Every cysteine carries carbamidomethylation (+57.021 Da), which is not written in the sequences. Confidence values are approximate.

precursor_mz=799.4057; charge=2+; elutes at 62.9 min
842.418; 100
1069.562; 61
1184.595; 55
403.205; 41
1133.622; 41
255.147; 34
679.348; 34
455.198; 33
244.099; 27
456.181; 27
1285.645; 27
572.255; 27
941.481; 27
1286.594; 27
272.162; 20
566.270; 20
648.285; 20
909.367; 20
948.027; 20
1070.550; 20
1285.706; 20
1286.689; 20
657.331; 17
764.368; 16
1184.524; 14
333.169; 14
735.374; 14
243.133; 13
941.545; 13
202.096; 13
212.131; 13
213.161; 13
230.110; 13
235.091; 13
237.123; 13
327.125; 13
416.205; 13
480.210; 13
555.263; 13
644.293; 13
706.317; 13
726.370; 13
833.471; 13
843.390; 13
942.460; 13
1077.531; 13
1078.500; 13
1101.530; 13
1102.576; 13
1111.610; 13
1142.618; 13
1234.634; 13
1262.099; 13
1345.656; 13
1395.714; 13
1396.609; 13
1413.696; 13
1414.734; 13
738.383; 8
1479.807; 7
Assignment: AIQTDQVYLYMPR
Match probability: 99%
Molecular formula: C72H112N18O21S; Monoisotopic mass: 1596.7970 Da; Precursor error: -0.1 ppm; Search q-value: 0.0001; From protein: Short chain dehydrogenase/reductase family 16C, member 5b (sdr16c5b, A0A8C7VDH9); Observed mass: 1596.797 Da; Residues whose order the peaks leave open: A1-I2, M11-R13
Assigned peaks: 403.205 y3 +MPR; 566.270 y4 +Y; 679.348 y5 +L; 842.418 y6 +Y; 941.481 y7 +V; 1069.562 y8 +Q; 1184.595 y9 +D; 1285.645 y10 +T; 1413.696 y11 +Q; 657.331 b6; 255.147 y2-NH3; 738.383 b7-H2O

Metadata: Derived from Oncorhynchus mykiss. Sample conditions: material: posterior intestinal mucosa; treatment: Yersinia ruckeri biotype 1 (CSF007-82) bath exposure; time: 3 days post exposure; extract: FASP tryptic digest. Cleaved with trypsin. Instrument of acquisition: TripleTOF 5600.